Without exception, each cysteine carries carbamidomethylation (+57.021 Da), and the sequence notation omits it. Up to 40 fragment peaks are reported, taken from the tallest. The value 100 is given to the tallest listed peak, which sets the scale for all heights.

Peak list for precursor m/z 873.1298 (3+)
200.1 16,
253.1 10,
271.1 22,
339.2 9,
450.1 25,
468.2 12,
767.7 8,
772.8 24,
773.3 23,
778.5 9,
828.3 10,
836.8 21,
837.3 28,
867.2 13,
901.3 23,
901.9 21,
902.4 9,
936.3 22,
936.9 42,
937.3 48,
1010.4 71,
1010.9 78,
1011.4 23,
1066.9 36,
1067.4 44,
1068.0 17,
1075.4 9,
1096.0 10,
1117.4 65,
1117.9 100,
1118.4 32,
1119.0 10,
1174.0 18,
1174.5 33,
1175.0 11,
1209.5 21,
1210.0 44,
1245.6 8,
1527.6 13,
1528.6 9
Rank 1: QAAITLFAEQPELIRPGGNAYTTR (good, 90%)
Elemental formula: C116H185N33O36
Monoisotopic mass: 2616.3660 Da
Bonds covered: 11 of 23
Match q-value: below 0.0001
Protein: Allophycocyanin, beta subunit (Tery_3835, Q10XZ6)
Taxon: Trichodesmium erythraeum
Neutral mass: 2616.368 Da
Ion assignments: b2 (200.1) | b3-H2O (253.1) | b3 (271.1) | b5-NH3 (468.2) | y14 2+ (772.8) | y15 2+ (837.3) | precursor-H2O 3+ (867.2) | y16 2+ (901.3) | y9 (936.3) | y17 2+ (937.3) | y18 2+ (1010.9) | y19 2+ (1067.4) | y10-NH3 (1075.4) | y20 2+ (1117.9) | y21 2+ (1174.5) | y22 2+ (1210.0) | y23 2+ (1245.6)

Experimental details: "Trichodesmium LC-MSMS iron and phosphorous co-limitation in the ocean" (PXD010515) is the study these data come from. The sample was prepared from Trichodesmium erythraeum IMS101. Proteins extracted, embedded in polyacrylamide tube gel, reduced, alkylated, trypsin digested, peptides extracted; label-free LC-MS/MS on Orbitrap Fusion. The sample: strain: IMS101. The digest was prepared with trypsin. The instrument was Orbitrap Fusion. Expect fragment mass errors of up to 0.5 m/z.